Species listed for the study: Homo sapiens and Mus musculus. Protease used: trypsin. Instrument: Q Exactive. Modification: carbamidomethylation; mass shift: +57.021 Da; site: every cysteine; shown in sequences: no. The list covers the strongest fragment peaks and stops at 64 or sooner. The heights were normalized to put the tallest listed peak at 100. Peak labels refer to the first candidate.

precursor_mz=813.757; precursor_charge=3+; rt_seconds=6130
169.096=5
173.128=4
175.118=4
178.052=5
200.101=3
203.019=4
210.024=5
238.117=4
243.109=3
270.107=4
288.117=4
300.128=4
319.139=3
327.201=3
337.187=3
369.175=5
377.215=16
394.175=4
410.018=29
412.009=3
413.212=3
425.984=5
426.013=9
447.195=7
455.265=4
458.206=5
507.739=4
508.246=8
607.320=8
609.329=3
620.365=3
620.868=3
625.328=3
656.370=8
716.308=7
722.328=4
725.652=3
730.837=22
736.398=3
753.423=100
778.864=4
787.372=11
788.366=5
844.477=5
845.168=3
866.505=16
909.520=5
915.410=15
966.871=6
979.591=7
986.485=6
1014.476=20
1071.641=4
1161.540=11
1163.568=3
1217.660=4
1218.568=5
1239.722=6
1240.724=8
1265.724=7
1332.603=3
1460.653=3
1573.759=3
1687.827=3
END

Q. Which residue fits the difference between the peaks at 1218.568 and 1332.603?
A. The spacing comes out at 114.035. That corresponds to asparagine (N), residue mass 114.043.

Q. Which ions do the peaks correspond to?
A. 656.370 y6; 753.423 y7; 377.215 y7^2; 866.505 y8; 979.591 y9; 716.308 b6; 394.175 b7^2; 915.410 b8; 458.206 b8^2; 1014.476 b9; 507.739 b9^2; 1161.540 b10; 1218.568 b11; 1332.603 b12; 1460.653 b13; 730.837 b13^2; 1573.759 b14; 787.372 b14^2; 736.398 y7-17; 722.328 b13-17^2; 778.864 b14-17^2; 986.485 a9; 200.101 int AQ; 243.109 int NQ; 300.128 int GNQ; 319.139 int FGN; 413.212 int GNQL; 447.195 int FGNQ; 508.246 int PPNAQ; 607.320 int PPNAQV

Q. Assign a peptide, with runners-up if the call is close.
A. RAACQEAQVFGNQLIPPNAQVK
Assignment confidence: high, 99%
Other candidates: -

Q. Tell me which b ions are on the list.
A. b6, b7, b8, b9, b10, b11, b12, b13 and b14.

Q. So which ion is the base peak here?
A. The peak at m/z 753.423 is assigned to y7, which represents the last 7 residues (PPNAQVK), charge 1+.

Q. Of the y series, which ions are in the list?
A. y6, y7, y8 and y9.

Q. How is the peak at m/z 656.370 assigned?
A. It is y6 at m/z 656.370: the last 6 residues (PNAQVK), charge 1+.